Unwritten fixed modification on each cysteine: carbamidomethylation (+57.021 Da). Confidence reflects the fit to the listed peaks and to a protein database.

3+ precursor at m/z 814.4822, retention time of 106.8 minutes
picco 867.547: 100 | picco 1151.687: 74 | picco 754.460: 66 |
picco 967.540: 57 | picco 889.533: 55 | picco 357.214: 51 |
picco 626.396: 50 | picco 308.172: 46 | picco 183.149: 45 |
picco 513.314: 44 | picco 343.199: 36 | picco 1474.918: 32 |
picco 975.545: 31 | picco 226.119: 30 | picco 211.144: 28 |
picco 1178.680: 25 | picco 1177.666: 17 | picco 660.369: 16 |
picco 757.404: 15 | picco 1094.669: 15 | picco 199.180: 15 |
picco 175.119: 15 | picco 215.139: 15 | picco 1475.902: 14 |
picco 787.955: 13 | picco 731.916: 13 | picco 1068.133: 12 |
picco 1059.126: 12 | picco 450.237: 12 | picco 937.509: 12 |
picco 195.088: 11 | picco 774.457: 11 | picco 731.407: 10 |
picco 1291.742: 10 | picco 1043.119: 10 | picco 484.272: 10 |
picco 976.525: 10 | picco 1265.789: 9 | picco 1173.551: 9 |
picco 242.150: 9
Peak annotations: internal-LP-CO (183.149); b2 (195.088); internal-LP (211.144); internal-PGA (226.119); y3-H2O (242.150); b3 (308.172); y4 (357.214); internal-PPGPT (450.237); b10(2+) (484.272); y5 (513.314); y6 (626.396); b15(2+) (731.407); y7 (754.460); b8 (757.404); b16(2+) (787.955); y8 (867.547); b10 (967.540); b20(2+) (1043.119); y21-NH3(2+) (1059.126); y10 (1094.669); y11 (1151.687); b12 (1177.666); y14 (1474.918)
Candidate: GHLPPGPTPLPLLGNLLQLRPGAL [99%]
Formula: C114H189N31O28
Precursor mass error: -2.9 ppm
Intensity explained: 71%
Protein's organism: Homo sapiens
Precursor neutral mass: 2440.425 Da

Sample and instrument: Material from Homo sapiens was analysed. Recorded for this sample: material: lung tissue; clinical group: lung adenocarcinoma tumor; method: nanoLC-MS/MS, Q Exactive Plus, data-dependent, label-free. The fragments were produced by HCD.